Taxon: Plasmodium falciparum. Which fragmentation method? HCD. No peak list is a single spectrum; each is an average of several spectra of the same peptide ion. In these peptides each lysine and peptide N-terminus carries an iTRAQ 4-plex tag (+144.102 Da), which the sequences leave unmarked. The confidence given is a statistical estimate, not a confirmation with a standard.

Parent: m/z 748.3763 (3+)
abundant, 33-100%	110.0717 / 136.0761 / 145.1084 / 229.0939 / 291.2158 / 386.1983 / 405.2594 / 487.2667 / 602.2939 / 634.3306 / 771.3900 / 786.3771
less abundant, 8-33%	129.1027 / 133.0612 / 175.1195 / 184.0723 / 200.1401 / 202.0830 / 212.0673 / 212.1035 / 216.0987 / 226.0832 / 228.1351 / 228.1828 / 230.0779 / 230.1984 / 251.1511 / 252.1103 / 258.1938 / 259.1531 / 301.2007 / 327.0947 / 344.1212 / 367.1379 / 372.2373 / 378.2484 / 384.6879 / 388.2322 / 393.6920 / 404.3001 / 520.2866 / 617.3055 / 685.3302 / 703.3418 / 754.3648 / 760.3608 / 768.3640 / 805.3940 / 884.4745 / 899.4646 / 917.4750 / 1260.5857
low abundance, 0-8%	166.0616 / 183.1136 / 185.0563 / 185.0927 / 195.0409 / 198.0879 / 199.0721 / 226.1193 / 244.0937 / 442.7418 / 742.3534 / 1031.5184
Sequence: LNDDTTINNDVIHNDNK - 99%
Modified residues: only the fixed ones
Theoretical neutral mass: 2242.1069 Da
Matched intensity: 73%
Backbone bonds with an ion: 14 of 16
Order not shown by the fragments: T6-I7, N9-D10
Assigned peaks: 110.0717 -> imm H | 145.1084 -> intact tag | 200.1401 -> int. IN-CO | 202.0830 -> int. ND-CO | 228.1351 -> int. IN | 229.0939 -> int. NN | 230.0779 -> int. ND | 230.1984 -> a1 | 251.1511 -> int. IH | 252.1103 -> int. HN | 258.1938 -> b1 | 291.2158 -> y1 | 344.1212 -> int. NND | 367.1379 -> int. HND | 372.2373 -> b2 | 386.1983 -> y5++ | 388.2322 -> y2-NH3 | 405.2594 -> y2 | 442.7418 -> y6++ | 487.2667 -> b3 | 520.2866 -> y3 | 602.2939 -> b4 | 617.3055 -> y4-NH3 | 634.3306 -> y4 | 685.3302 -> b5-H2O | 703.3418 -> b5 | 754.3648 -> y5-NH3 | 771.3900 -> y5 | 786.3771 -> b6-H2O | 884.4745 -> y6 | 899.4646 -> b7-H2O | 917.4750 -> b7 | 1031.5184 -> b8 | 1260.5857 -> b10